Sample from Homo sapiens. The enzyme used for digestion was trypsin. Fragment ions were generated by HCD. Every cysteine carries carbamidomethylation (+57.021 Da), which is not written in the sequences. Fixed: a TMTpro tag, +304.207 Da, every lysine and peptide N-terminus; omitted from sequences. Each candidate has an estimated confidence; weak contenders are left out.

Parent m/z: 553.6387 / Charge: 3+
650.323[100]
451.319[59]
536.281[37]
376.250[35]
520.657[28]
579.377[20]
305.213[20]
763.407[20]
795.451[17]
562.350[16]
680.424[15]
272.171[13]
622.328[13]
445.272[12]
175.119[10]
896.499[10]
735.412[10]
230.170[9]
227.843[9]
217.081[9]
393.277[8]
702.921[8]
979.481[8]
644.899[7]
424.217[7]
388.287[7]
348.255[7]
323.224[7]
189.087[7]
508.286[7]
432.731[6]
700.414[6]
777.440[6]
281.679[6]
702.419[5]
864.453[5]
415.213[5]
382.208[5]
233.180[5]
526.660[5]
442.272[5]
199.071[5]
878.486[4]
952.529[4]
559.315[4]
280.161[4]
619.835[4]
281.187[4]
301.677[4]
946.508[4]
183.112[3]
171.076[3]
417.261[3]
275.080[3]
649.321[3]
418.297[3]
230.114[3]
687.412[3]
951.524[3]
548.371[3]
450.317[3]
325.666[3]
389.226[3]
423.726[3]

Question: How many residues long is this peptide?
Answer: The peptide is 9 residues long.

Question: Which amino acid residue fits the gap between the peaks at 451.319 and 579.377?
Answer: Here the gap is 128.058, a match for glutamine (Q) with its residue mass of 128.059.

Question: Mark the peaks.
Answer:
* 451.32 = y1+ +K
* 579.38 = y2+ +Q
* 680.42 = y3+ +T
* 795.45 = y4+ +D
* 896.50 = y5+ +T
* 376.25 = b1+ +A
* 536.28 = b2+ +C
* 650.32 = b3+ +N
* 763.41 = b4+ +L
* 864.45 = b5+ +T
* 979.48 = b6+ +D
* 562.35 = y2-NH3+
* 281.68 = y2-NH3++
* 777.44 = y4-H2O+
* 389.23 = y4-H2O++
* 878.49 = y5-H2O+
* 348.26 = a1+
* 508.29 = a2+
* 622.33 = a3+
* 735.41 = a4+
* 189.09 = int TD-CO
* 199.07 = int TD-H2O
* 217.08 = int TD
* 230.11 = int TQ
* 275.08 = int CN
* 305.21 = intact tag

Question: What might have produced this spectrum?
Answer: ACNLTDTQK
How sure: confident, 99%

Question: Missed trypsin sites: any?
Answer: None.

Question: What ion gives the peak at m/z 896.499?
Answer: The peak at m/z 896.499 is the ion y5+, which here means the last 5 residues (TDTQK), charge 1+.

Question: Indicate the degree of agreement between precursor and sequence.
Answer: Error -0.7 ppm vs. calculated m/z 553.6391.